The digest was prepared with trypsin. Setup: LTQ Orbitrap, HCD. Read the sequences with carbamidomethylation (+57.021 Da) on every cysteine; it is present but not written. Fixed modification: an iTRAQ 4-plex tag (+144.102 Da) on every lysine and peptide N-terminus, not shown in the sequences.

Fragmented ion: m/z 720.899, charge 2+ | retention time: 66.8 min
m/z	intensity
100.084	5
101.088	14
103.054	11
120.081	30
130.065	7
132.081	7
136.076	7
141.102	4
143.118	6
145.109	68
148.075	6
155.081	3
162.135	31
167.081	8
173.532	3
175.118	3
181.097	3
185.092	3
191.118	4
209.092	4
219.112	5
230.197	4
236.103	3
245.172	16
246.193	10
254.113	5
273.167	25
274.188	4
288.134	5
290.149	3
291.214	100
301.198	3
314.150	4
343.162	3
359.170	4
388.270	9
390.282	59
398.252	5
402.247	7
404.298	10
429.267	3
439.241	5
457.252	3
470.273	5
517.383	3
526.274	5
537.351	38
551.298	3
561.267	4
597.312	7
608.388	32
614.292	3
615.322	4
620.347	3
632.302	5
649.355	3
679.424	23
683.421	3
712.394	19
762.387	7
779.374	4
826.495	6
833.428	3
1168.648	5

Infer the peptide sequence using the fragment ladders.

The neutral mass calculated from the precursor m/z 720.899 and charge 2+ is 1439.783 Da.

y-ion series, C-terminus onward, starting at 19.018 (water plus a proton):
y1 291.214: +272.196 = K(+144.10)
y2 390.282: +99.068 = V
y3 537.351: +147.069 = F
y4 608.388: +71.037 = A
y5 679.424: +71.036 = A
y6 826.495: +147.071 = F
y? 1168.648: +342.153 = a gap, not read here
From: last y ion; to: whole peptide (MH+); difference: 272.14 = Q with the terminal +144.10

Start at 1.007 (a proton) and follow the b series from the N-terminus:
b1 273.167: +272.160 = Q with the terminal +144.10
b3 457.252: +184.085 = a gap consistent with P + S
b5 615.322: +158.070 = a gap consistent with A + S, or G + T
b6 762.387: +147.065 = F
b7 833.428: +71.041 = A

Partial sequence: Q<184.085><158.070>FAAFVK.

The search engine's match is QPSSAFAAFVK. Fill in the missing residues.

PS weighs 184.085, for the gap of 184.085.
SA weighs 158.069, for the gap of 158.070.
Peptide mass: 1439.802 Da (calculated).

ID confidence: 0.90
Assigned peaks: 120.081 -> imm F, 145.109 -> whole tag, 167.081 -> int(PS-H2O), 185.092 -> int(PS), 191.118 -> int(AF-CO), 219.112 -> int(AF), 245.172 -> a1, 273.167 -> b1, 274.188 -> y1-NH3, 290.149 -> int(AFA), 291.214 -> y1, 343.162 -> int(PSSA), 390.282 -> y2, 439.241 -> b3-H2O, 457.252 -> b3, 526.274 -> b4-H2O, 537.351 -> y3, 561.267 -> int(PSSAFA), 597.312 -> b5-H2O, 608.388 -> y4, 615.322 -> b5, 679.424 -> y5, 712.394 -> precursor-NH3 2+, 762.387 -> b6, 826.495 -> y6, 833.428 -> b7, 1168.648 -> y10